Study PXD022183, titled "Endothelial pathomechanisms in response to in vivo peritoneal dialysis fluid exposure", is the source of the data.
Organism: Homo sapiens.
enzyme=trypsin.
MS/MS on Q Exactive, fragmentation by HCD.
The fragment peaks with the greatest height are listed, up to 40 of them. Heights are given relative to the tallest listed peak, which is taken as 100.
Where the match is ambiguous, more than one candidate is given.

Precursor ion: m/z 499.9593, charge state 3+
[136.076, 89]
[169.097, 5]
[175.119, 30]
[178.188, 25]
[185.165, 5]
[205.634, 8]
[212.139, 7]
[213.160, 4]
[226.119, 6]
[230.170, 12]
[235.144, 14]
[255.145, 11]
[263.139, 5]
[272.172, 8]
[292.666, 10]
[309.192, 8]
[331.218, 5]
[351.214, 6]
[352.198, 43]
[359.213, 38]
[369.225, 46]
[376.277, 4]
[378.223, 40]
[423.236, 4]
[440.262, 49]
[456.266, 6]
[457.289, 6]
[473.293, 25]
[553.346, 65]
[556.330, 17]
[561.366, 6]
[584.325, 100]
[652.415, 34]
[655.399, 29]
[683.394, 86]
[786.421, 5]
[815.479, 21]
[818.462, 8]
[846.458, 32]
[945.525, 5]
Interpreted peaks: immonium Y = 136.076; y1 = 175.119; internal PQ = 226.119; whole tag = 230.170; internal VY-CO = 235.144; y2-NH3 = 255.145; internal VY = 263.139; y2 = 272.172; b1 = 331.218; y3-H2O = 351.214; y3-NH3 = 352.198; y3 = 369.225; b3 = 556.330; y10 2+ = 584.325; b4 = 655.399; b5 = 818.462
First choice: [TMT6plex]-TPQVYTIPPPR (high, 99%)
Calculated monoisotopic mass: 1496.8554 Da; Precursor neutral mass: 1496.856 Da